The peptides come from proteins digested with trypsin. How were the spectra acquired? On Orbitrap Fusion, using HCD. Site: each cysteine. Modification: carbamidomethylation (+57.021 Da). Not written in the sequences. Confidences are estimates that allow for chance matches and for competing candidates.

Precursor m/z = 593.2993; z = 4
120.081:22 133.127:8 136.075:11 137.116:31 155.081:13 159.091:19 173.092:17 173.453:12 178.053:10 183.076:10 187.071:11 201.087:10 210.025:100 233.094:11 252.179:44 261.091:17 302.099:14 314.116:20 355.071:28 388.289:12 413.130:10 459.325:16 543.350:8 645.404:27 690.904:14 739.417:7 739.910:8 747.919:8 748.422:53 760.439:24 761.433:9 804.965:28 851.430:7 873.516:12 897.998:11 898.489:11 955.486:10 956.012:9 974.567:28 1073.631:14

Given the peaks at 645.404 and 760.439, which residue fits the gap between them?
The gap amounts to 115.035; the matching residue is aspartate (D) at residue mass 115.027.

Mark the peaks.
{"y1-H2O": 137.12, "imm W": 159.09, "a2": 173.09, "b2-H2O": 183.08, "GE internal": 187.07, "b2": 201.09, "ME-CO internal": 233.09, "y2": 252.18, "ME internal": 261.09, "EDG internal": 302.10, "b3-H2O": 314.12, "y3": 388.29, "y4": 459.33, "y5": 645.40, "y12^2": 690.90, "y13-H2O^2": 739.42, "y13-NH3^2": 739.91, "y13^2": 748.42, "y6": 760.44, "y14^2": 804.97, "y7": 873.52, "y16^2": 898.00, "y8": 974.57, "y9": 1073.63}

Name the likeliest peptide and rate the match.
EAMEDGEIDGNK(+8.01)VTLDWAK(+8.01)PK(+8.01) - secure

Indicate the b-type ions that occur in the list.
b2.

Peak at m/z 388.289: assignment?
m/z 388.289 is assigned as y3, that is, the last 3 residues (KPK), charge 1+.